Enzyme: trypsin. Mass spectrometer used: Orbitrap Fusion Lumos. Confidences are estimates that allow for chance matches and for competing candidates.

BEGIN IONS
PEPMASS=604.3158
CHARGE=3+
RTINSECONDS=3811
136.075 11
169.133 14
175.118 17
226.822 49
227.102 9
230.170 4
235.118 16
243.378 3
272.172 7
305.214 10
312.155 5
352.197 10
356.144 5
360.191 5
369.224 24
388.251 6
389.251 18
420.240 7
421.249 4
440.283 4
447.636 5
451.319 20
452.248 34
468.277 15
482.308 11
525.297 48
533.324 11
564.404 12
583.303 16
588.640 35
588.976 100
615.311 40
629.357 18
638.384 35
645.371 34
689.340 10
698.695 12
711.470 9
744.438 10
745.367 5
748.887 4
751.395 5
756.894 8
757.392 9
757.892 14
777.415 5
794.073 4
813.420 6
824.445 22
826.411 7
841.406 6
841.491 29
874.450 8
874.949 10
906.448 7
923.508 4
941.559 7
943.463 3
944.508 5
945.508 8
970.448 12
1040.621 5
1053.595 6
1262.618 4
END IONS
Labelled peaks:
* 136.08 = immonium Y
* 175.12 = y1
* 272.17 = y2
* 305.21 = tag ion
* 352.20 = y3-NH3
* 356.14 = internal PEE
* 360.19 = internal PVY
* 369.22 = y3
* 421.25 = y7++
* 452.25 = b1
* 482.31 = y4
* 615.31 = b2
* 645.37 = y5
* 744.44 = y6
* 841.41 = b4
* 841.49 = y7
* 906.45 = b5-CH4SO
* 970.45 = b5
Likeliest peptide: [TMTpro]-M[Oxidation]YPEEPVYLPPR
Estimated confidence: very strong, 99%
Bond coverage: 10 of 11; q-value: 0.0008
Probably mixed in: [TMTpro]-YGLEGVITDPHTGDRRPLTEDTLR [z=5] - y3 389.25, b2 525.30, b3 638.38, b5 824.45, b6 923.51, y8 944.51